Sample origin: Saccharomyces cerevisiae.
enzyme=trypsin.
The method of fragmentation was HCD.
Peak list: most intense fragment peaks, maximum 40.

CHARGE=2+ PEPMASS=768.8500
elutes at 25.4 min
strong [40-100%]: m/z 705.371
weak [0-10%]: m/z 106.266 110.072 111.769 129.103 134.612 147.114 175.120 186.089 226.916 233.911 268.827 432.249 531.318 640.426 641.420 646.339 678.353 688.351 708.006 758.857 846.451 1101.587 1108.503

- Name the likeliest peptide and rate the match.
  {"ANENDM(ox)SIDVN(deam)GIK": "90%"}

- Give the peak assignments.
  432.249 is y4 | 531.318 is y5 | 646.339 is y6 | 129.103 is y1-H2O | 147.114 is y1 | 186.089 is b2

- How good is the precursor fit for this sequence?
  The calculated m/z equals 768.8460; accordingly, the error equals +5.3 ppm.

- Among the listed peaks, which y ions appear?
  y1, y4, y5 and y6.

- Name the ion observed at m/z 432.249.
  The peak at m/z 432.249 is the ion y4, which here means the last 4 residues (NGIK), charge 1+.

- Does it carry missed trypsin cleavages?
  None were missed.